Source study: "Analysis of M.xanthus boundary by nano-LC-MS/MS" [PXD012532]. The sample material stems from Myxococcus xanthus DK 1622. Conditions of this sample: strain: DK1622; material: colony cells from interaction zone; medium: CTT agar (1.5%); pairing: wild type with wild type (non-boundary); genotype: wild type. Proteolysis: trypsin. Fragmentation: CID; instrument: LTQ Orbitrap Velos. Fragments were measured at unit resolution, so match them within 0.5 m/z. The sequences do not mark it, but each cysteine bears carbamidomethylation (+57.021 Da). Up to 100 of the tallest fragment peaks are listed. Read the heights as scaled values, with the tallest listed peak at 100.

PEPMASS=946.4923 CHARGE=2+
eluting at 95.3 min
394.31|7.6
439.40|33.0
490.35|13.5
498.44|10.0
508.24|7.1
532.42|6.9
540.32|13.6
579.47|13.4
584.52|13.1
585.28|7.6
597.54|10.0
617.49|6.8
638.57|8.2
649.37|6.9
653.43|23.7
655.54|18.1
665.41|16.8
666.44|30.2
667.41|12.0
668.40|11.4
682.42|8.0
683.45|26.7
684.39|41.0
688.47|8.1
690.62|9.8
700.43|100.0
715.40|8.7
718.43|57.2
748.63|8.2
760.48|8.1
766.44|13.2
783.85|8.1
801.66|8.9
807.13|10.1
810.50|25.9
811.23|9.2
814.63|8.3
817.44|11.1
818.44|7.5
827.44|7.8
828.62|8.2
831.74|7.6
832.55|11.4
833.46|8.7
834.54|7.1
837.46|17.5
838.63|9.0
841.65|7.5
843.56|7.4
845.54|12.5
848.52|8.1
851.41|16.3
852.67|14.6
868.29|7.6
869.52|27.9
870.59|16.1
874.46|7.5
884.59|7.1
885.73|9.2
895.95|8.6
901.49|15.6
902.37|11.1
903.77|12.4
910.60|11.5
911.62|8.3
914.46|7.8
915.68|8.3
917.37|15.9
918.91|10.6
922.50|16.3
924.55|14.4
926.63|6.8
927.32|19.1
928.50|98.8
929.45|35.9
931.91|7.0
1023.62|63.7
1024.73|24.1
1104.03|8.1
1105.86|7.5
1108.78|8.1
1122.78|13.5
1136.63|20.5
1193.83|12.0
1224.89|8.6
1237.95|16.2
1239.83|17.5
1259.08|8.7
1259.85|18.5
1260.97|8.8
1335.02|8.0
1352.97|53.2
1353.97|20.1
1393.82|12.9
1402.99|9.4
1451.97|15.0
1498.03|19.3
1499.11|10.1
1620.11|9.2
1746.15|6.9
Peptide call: GTNPAVDTLADALYTEIK
Probability: 0.95
Modified residues: none; Molecular formula: C83H134N20O30; Protein's organism: Myxococcus xanthus; Observed mass: 1890.970 Da; Order not shown by the fragments: G1-N3, P4-A5, A10-D11, T15-I17
Fragment ions: y4 = 490.35, b6 = 540.32, y5 = 653.43, b7 = 655.54, y6 = 766.44, y15++ = 810.50, y7 = 837.46, y7 isotope = 838.63, a9 = 841.65, b9-H2O = 851.41, b9 = 869.52, b9 isotope = 870.59, b10-H2O = 922.50, y9 = 1023.62, y9 isotope = 1024.73, y10 = 1136.63, b13 = 1239.83, y12 = 1352.97, y12 isotope = 1353.97, y13 = 1451.97, y15 = 1620.11, b17 = 1746.15